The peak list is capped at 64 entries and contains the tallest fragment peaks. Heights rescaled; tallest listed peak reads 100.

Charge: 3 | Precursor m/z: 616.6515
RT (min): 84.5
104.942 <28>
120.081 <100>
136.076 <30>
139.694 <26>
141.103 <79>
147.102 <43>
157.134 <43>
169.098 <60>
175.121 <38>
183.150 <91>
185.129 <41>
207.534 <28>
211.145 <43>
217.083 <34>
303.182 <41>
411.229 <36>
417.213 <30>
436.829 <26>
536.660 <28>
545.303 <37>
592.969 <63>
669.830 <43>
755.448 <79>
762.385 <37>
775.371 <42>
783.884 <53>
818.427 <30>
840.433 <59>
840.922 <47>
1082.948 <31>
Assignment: APIEVLAETMPILEQR and a potassium ion in place of a proton (+37.956 Da), position not fixed by the fragments
P(correct): 0.90
From protein: L-lactate dehydrogenase (cytochrome) (CYB2, P00175); Organism: Saccharomyces cerevisiae
Ions assigned:
104.942 <28> n/a
120.081 <100> n/a
136.076 <30> n/a
139.694 <26> n/a
141.103 <79> a2
147.102 <43> n/a
157.134 <43> int. LA-CO
169.098 <60> b2
175.121 <38> y1
183.150 <91> int. PI-CO
185.129 <41> int. LA
207.534 <28> n/a
211.145 <43> int. PI
217.083 <34> n/a
303.182 <41> y2
411.229 <36> b4
417.213 <30> n/a
436.829 <26> n/a
536.660 <28> n/a
545.303 <37> y4
592.969 <63> n/a
669.830 <43> y11++
755.448 <79> y6
762.385 <37> n/a
775.371 <42> y13-NH3++
783.884 <53> y13++
818.427 <30> n/a
840.433 <59> y14++
840.922 <47> n/a
1082.948 <31> n/a

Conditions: In terms of species, the sample is from Saccharomyces cerevisiae. The sample: material: mitochondria; genotype: wild type; method: Orbitrap Exploris 480, DDA positive mode. Digestion: trypsin. Frag. method: HCD.